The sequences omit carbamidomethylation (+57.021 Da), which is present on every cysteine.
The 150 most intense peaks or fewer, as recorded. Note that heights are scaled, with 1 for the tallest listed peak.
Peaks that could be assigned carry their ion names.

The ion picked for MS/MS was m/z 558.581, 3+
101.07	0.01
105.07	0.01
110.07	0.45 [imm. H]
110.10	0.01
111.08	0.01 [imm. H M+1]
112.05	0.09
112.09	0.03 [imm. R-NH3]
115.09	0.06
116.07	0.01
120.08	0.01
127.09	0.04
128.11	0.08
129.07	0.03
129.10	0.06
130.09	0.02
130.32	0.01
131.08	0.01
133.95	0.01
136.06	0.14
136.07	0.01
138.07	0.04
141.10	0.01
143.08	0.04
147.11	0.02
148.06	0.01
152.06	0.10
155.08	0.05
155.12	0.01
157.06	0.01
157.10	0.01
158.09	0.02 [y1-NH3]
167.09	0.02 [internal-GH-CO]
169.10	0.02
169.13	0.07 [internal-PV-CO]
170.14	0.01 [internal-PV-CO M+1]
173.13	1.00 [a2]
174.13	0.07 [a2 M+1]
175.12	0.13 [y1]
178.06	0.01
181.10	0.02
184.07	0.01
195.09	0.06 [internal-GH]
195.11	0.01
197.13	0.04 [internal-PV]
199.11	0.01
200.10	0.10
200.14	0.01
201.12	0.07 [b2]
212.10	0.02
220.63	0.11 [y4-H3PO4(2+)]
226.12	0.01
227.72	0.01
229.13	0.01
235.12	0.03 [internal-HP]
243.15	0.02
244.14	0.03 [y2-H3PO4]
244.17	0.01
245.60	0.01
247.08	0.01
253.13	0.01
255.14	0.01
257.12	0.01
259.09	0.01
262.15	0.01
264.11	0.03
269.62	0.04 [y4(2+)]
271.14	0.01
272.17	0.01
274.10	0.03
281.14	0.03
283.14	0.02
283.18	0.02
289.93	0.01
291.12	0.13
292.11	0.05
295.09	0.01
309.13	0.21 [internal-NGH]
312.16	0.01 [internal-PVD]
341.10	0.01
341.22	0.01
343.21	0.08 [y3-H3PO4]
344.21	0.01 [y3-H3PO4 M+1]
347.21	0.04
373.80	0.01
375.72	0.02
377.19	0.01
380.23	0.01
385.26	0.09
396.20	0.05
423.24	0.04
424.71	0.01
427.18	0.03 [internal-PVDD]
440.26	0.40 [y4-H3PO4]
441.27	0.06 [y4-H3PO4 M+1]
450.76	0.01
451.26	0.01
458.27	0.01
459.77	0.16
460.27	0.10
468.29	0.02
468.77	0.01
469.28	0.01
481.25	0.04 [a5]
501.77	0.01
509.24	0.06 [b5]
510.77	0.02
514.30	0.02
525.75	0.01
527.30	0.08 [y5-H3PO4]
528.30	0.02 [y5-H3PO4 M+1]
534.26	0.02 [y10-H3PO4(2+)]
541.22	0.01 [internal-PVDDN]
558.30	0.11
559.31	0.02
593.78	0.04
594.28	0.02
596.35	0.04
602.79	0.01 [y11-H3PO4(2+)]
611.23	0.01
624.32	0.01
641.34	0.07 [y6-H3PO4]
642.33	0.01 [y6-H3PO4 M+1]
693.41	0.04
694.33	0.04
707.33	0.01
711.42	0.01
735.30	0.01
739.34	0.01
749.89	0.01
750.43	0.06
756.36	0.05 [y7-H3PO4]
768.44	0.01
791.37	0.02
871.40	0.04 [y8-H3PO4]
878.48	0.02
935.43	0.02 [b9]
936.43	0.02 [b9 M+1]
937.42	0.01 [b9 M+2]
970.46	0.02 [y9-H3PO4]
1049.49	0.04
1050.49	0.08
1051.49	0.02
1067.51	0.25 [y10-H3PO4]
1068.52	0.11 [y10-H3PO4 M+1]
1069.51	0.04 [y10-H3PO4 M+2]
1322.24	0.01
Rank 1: SINGHPVDDNSPVS[Phospho]R [99%]
PTMs: phosphorylation on S14
Chemical formula: C65H105N22O28P
Intensity explained: 57%
Bonds covered: 5 of 14
Residues the ladder does not order: S1-I2, N3-H5, P6-D9, N10-S11, P12-S14

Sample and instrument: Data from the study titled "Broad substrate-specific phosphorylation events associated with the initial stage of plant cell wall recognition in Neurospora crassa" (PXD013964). Origin (species): Neurospora crassa. Conditions of this sample: strain: FGSC 2489; genotype: wild type; medium: Vogel's salts, pre-grown on 2% sucrose; treatment: D-xylose; dose: 2 mM; time: 2 minute; extract: IMAC phosphopeptide enrichment. For these measurements the instrument was Q Exactive.